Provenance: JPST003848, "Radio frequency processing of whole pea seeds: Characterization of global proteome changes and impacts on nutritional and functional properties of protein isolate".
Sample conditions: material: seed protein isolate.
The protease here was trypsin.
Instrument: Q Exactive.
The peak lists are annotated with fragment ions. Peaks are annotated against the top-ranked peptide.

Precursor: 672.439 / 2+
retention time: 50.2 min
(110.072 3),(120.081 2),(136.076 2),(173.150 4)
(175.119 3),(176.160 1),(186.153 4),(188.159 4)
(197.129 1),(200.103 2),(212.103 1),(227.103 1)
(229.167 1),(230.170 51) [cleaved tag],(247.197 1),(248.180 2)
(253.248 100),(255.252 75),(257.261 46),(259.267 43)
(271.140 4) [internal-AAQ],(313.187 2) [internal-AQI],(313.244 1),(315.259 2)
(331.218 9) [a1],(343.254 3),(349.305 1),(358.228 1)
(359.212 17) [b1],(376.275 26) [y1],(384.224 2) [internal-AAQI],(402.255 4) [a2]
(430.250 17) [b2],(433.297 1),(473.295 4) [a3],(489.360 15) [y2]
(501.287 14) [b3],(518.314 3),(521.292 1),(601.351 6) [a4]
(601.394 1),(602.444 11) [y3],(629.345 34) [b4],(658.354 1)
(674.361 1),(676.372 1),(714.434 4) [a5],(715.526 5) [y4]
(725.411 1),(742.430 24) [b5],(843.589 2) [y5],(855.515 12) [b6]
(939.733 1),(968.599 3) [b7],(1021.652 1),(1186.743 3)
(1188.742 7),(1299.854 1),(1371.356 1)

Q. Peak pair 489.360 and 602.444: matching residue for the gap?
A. Observed difference: 113.084. Matching residue: leucine or isoleucine (L/I). Residue mass: 113.084.

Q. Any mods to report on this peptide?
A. Yes, modified as follows: a TMT 6/10/11-plex tag on the N-terminus and a TMT 6/10/11-plex tag on K8.

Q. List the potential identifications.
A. (+229.16)-EAAQIIIK(+229.16) (0.99)